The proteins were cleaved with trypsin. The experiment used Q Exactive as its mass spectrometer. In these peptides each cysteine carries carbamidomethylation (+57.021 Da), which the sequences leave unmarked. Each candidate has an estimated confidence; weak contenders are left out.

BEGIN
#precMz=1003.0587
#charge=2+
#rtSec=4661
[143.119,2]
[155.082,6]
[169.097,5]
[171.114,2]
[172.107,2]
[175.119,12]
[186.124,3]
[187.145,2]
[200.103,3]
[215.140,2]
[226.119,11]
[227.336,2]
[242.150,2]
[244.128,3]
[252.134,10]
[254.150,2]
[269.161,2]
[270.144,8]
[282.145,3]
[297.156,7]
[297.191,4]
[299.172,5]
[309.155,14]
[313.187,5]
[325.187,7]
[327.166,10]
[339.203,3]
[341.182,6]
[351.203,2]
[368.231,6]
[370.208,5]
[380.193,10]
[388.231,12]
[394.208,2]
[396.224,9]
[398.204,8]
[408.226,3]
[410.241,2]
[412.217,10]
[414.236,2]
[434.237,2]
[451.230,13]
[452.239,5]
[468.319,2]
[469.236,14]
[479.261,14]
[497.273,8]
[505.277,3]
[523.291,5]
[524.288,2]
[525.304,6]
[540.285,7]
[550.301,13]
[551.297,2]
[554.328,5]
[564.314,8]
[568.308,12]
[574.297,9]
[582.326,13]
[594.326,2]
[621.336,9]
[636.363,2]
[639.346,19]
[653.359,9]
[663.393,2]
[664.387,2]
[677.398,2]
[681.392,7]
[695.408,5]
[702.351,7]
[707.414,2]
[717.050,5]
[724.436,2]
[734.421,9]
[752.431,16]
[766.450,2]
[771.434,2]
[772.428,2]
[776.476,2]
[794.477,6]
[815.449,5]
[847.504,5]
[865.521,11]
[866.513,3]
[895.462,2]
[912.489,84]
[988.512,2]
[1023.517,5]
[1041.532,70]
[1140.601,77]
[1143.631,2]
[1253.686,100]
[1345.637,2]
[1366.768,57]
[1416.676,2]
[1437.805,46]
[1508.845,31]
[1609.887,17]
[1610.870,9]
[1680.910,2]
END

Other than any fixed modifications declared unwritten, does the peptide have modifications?
No modifications to list.

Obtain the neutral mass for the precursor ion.
Using (m/z − 1.00728) × 2, the mass is 2004.103 Da.

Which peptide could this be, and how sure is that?
AVGPATAAILVEPIQGEGGVR (prob. 0.99)

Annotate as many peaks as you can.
{"175.119": "y1", "388.231": "y4", "574.297": "y6", "702.351": "y7", "912.489": "y9", "1041.532": "y10", "1140.601": "y11", "1253.686": "y12", "1366.768": "y13", "1437.805": "y14", "1508.845": "y15", "1609.887": "y16", "171.114": "b2", "325.187": "b4", "396.224": "b5", "497.273": "b6", "568.308": "b7", "639.346": "b8", "752.431": "b9", "865.521": "b10", "895.462": "y9-NH3", "1023.517": "y10-H2O", "479.261": "b6-H2O", "550.301": "b7-H2O", "621.336": "b8-H2O", "734.421": "b9-H2O", "847.504": "b10-H2O", "143.119": "a2", "297.191": "a4", "368.231": "a5", "724.436": "a9", "155.082": "internal GP", "169.097": "internal PA", "226.119": "internal GPA", "242.150": "internal IQ", "244.128": "internal ATA", "252.134": "internal PAT-H2O", "254.150": "internal VGP", "270.144": "internal PAT", "299.172": "internal IQG", "327.166": "internal GPAT", "339.203": "internal PIQ", "341.182": "internal PATA", "412.217": "internal PATAA", "525.304": "internal PATAAI"}

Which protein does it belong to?
Acetylornithine aminotransferase (argD, P59318), residues 195 to 215.

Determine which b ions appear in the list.
b2, b4, b5, b6, b7, b8, b9 and b10.